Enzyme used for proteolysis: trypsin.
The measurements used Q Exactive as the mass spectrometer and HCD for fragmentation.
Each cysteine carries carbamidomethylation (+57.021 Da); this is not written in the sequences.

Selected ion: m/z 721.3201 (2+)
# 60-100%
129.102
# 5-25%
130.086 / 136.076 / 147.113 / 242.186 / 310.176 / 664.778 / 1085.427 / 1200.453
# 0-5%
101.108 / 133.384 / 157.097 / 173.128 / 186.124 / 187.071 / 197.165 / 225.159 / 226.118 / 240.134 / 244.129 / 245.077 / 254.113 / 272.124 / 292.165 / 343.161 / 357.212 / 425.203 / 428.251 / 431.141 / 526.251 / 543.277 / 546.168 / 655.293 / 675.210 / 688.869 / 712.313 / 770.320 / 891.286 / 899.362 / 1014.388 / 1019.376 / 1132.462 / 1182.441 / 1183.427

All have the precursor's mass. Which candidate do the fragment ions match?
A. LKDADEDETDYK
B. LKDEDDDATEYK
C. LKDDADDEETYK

Option: A; peptide: LKDADEDETDYK.

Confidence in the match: 0.99
Fragment ions: 101.108: imm K, 129.102: y1-18, 130.086: y1-17, 136.076: imm Y, 147.113: y1, 187.071: internal-DA, 225.159: b2-17, 242.186: b2, 244.129: internal-KD, 245.077: internal-DE, 292.165: y2-18, 310.176: y2, 357.212: b3, 425.203: y3, 428.251: b4, 431.141: internal-DADE, 526.251: y4, 543.277: b5, 655.293: y5, 664.778: y11^2+, 712.313: prec-18^2+, 770.320: y6, 899.362: y7, 1014.388: y8, 1085.427: y9, 1132.462: b10, 1182.441: y10-18, 1183.427: y10-17, 1200.453: y10